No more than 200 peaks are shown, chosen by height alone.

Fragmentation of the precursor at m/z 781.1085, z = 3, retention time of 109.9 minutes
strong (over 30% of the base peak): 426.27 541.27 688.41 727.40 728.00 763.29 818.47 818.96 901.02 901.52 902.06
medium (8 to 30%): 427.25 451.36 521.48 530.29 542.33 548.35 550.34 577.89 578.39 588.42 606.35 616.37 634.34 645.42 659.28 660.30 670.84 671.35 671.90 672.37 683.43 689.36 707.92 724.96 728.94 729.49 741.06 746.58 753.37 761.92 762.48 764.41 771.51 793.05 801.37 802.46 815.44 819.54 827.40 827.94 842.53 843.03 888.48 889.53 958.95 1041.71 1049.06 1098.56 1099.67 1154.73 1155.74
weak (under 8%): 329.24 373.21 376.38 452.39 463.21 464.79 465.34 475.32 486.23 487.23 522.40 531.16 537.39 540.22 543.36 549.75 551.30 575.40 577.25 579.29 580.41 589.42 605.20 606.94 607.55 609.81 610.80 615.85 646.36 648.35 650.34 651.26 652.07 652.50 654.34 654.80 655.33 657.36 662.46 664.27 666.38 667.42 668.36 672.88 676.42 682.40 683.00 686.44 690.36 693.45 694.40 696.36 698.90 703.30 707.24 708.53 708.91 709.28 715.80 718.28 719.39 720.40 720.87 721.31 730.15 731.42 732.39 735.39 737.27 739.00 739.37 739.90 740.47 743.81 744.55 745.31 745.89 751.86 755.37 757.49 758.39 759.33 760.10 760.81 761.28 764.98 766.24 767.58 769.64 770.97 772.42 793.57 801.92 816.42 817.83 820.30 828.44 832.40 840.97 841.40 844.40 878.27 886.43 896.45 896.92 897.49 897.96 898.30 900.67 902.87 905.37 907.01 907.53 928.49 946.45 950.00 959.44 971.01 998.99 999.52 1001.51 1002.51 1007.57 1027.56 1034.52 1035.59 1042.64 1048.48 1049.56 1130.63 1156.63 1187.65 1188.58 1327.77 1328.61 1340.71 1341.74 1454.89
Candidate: (+304.21)-AVLGPGELIGELSLFDPGPR
Estimated probability: 0.99
Alternative assignments: none found
Modifications: a TMTpro tag on the N-terminus
Chemical formula: C101[13C]7H174N24[15N]2O31
Monoisotopic mass: 2340.3014 Da
Backbone bonds with an ion: 14 of 19
Marked peaks: y3 (329.24) | y4 (426.27) | y5 (541.27) | y6 (688.41) | y7 (801.37) | y8 (888.48) | y9 (1001.51) | y10 (1130.63) | y11 (1187.65) | b2 (475.32) | b3 (588.42) | b4 (645.42) | b7 (928.49) | b8 (1041.71) | b9 (1154.73) | b10^2 (606.35) | b11 (1340.71) | b11^2 (670.84) | b12^2 (727.40) | b14^2 (827.94) | b15^2 (901.52) | b16^2 (958.95) | b13-H2O^2 (761.92) | b14-H2O^2 (818.47) | y4 iso1 (427.25) | y5 iso1 (542.33) | b3 iso1 (589.42) | y6 iso1 (689.36) | b8 iso1 (1042.64) | b9 iso1 (1155.74) | b11 iso1 (1341.74)

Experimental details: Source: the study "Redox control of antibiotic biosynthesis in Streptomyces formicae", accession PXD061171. The sample material stems from Streptomyces formicae. Sample conditions: material: whole-cell biomass; medium: SFM agar; time: 5 days growth. Protein digestion was performed with trypsin. The instrument was Orbitrap Eclipse, and the fragmentation method was CID. Fragment masses are of low resolution, good to about 0.5 m/z.